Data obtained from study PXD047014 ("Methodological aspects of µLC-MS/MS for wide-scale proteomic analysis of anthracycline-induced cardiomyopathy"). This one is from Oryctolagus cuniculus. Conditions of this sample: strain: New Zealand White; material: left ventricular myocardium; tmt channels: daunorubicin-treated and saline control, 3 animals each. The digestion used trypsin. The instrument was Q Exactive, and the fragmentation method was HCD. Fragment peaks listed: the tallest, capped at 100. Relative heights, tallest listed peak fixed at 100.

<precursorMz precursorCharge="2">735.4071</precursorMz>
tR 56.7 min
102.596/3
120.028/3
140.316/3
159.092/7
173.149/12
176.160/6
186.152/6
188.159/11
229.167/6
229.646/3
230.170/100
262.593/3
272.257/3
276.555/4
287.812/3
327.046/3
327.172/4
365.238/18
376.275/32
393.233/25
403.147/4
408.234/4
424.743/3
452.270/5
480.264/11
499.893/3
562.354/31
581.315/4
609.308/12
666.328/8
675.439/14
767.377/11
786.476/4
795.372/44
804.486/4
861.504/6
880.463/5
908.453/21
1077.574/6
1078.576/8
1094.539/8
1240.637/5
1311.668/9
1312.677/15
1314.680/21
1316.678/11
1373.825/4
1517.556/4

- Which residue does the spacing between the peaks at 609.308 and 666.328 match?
  Gap of 57.020 observed, consistent with residue mass 57.021 for glycine (G).

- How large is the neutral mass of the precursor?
  In daltons, 1468.800, from (m/z − 1.00728) × 2.

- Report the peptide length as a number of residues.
  A total of 8 residues.

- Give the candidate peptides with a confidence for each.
  (tmt)-YSEGEIWK(tmt) (confident)

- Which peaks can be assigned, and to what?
  376.275 (y_1) | 562.354 (y_2) | 675.439 (y_3) | 804.486 (y_4) | 861.504 (y_5) | 1077.574 (y_7) | 393.233 (b_1) | 480.264 (b_2) | 609.308 (b_3) | 666.328 (b_4) | 795.372 (b_5) | 908.453 (b_6) | 1094.539 (b_7) | 786.476 (y_4-18) | 365.238 (a_1) | 452.270 (a_2) | 581.315 (a_3) | 767.377 (a_5) | 880.463 (a_6) | 403.147 (internal-SEGE) | 159.092 (imm W) | 230.170 (cleaved tag) | 1078.576 (y_7+i)

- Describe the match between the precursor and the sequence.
  m/z (calc) = 735.4057; error = +2.0 ppm.

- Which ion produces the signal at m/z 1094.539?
  mz=1094.539; ion=b_7; description=the first 7 residues (YSEGEIW), charge 1+

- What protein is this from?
  Collagen type I alpha 1 chain (COL1A1, G1T4A5), residues 37 to 44.